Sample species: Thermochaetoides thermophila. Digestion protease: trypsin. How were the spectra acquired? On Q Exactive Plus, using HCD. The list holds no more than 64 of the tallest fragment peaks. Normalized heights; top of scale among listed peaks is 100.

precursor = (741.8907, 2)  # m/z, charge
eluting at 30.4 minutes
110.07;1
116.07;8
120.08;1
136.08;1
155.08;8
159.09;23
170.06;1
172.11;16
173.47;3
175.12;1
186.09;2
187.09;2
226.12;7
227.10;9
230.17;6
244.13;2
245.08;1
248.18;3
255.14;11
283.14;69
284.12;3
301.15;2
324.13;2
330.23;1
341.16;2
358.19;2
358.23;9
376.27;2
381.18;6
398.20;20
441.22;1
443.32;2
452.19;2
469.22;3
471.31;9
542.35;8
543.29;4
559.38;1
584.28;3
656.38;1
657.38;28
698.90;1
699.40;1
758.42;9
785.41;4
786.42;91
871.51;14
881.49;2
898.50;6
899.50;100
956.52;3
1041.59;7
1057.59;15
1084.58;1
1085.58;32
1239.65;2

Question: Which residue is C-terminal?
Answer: That is proline (P).

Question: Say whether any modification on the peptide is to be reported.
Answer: Yes, list a TMT 6/10/11-plex tag on the N-terminus.

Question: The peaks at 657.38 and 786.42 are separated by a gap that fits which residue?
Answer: Taking the difference yields 129.04, in agreement with glutamate (E), residue mass 129.04.

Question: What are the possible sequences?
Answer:
1) (+229.16)-QIADEIWPGQP [99%]

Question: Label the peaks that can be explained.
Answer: y1 = 116.07; y2 = 244.13; y3 = 301.15; y4 = 398.20; y5 = 584.28; b1 = 358.23; b2 = 471.31; b3 = 542.35; b4 = 657.38; b5 = 786.42; b6 = 899.50; b7 = 1085.58; b9 = 1239.65; y2-H2O = 226.12; y2-NH3 = 227.10; y3-H2O = 283.14; y3-NH3 = 284.12; y4-NH3 = 381.18; b6-H2O = 881.49; a1 = 330.23; a2 = 443.32; a5 = 758.42; a6 = 871.51; a7 = 1057.59; internal PG = 155.08; internal GQ = 186.09; internal DE = 245.08; internal WPG = 341.16; internal WPGQ = 469.22; Imm-W = 159.09; intact tag = 230.17

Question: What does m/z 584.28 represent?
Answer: m/z 584.28 is labelled y5, which refers to the last 5 residues (WPGQP), charge 1+.

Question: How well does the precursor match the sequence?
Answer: With a calculated m/z of 741.8931, the error comes to -3.3 ppm.